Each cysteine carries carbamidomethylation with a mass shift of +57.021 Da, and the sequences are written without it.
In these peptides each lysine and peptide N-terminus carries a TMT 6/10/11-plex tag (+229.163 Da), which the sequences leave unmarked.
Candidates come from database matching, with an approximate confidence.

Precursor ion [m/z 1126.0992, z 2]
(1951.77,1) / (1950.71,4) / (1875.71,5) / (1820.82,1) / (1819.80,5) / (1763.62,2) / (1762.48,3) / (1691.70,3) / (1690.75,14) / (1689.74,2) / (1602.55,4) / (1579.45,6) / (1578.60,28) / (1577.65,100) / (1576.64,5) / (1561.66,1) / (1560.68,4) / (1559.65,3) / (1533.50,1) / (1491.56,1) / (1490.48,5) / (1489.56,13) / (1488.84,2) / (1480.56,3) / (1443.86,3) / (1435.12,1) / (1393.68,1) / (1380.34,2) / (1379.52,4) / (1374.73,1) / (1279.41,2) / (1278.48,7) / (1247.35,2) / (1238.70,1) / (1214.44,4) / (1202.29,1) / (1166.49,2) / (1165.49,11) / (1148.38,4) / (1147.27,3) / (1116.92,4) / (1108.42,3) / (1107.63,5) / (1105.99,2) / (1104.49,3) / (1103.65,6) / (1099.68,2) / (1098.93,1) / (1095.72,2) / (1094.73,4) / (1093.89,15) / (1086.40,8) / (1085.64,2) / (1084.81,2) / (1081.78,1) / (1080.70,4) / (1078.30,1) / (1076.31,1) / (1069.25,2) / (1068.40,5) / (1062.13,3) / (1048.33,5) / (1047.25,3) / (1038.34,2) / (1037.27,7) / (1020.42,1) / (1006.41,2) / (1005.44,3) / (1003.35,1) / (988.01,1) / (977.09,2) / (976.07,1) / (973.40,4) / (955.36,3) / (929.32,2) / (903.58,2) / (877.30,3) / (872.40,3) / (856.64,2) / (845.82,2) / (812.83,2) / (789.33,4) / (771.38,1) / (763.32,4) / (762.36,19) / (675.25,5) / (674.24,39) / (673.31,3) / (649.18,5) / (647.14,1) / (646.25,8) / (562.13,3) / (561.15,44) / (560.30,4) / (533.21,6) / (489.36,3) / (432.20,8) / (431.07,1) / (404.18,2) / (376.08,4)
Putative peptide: AMEIPTTIQCDLCLK (99%)
Mods: only the fixed ones
Molecular formula: C91[13C]8H169N21[15N]2O29S3
Monoisotopic mass: 2250.1828 Da
Error: +0.5 ppm
Species: Homo sapiens
Measured neutral mass: 2250.184 Da
Residues the ladder does not order: A1-M2, C13-L14
Explained peaks: {"y(1)": 376.08, "y(3)": 649.18, "y(4)": 762.36, "y(5)": 877.30, "y(6)": 1037.27, "y(7)": 1165.49, "y(8)": 1278.48, "y(9)": 1379.52, "y(10)": 1480.56, "y(11)": 1577.65, "y(11)(2+)": 789.33, "y(12)": 1690.75, "y(13)": 1819.80, "b(2)": 432.20, "b(3)": 561.15, "b(4)": 674.24, "b(6)": 872.40, "b(7)": 973.40, "b(8)": 1086.40, "b(9)": 1214.44, "b(11)": 1489.56, "b(12)": 1602.55, "b(14)": 1875.71, "y(7)-17": 1148.38, "y(11)-18": 1559.65, "y(11)-17": 1560.68, "b(7)-18": 955.36, "b(8)-18": 1068.40, "a(3)": 533.21, "a(4)": 646.25, "precursor-18(2+)": 1116.92, "b(3) 13C": 562.13, "b(4) 13C": 675.25, "y(4) 13C": 763.32, "y(6) 13C": 1038.34, "b(8)-18 13C": 1069.25, "y(7) 13C": 1166.49, "y(8) 13C": 1279.41, "y(9) 13C": 1380.34, "b(11) 13C": 1490.48, "y(11)-17 13C": 1561.66, "y(11) 13C": 1578.60, "y(12) 13C": 1691.70, "y(13) 13C": 1820.82}

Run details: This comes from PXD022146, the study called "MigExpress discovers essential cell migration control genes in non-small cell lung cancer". Species sampled: Homo sapiens. Enzyme used for proteolysis: trypsin. Instrument used: Orbitrap Fusion Lumos. Fragmentation used: CID. MS2 resolution: low (0.5 m/z tolerance).